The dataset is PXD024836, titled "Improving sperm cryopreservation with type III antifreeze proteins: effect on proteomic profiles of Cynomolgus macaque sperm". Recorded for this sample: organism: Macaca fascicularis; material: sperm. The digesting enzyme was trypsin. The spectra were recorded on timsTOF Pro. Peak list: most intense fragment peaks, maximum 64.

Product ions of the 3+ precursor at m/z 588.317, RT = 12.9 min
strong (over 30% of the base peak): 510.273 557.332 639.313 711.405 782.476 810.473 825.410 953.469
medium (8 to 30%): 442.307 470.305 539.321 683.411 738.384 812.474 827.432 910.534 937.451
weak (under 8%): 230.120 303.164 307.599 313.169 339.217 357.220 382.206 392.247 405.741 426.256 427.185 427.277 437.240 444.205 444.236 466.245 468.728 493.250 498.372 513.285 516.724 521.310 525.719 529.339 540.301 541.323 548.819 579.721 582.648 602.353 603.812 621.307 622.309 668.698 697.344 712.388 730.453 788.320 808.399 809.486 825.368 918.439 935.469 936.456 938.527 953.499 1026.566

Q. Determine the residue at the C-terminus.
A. Residue: arginine (R).

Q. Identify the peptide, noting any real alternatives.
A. RVTISPGVQSVEPTHR
Match probability: 0.99
Alternative assignments: none

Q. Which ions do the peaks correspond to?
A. 711.405 = b7, 825.410 = y7, 510.273 = y4, 557.332 = b5, 810.473 = b8, 953.469 = y8, 782.476 = a8, 639.313 = y5, 738.384 = y6, 539.321 = b5-H2O, 683.411 = a7, 910.534 = a9, 470.305 = b4, 442.307 = a4, 603.812 = y11 2+, 444.205 = internal-QSVE, 357.220 = b3, 938.527 = b9, 493.250 = y4-NH3, 382.206 = internal-PGVQ, 468.728 = y8-NH3 2+, 529.339 = a5, 621.307 = y5-H2O, 513.285 = b10 2+, 405.741 = b8 2+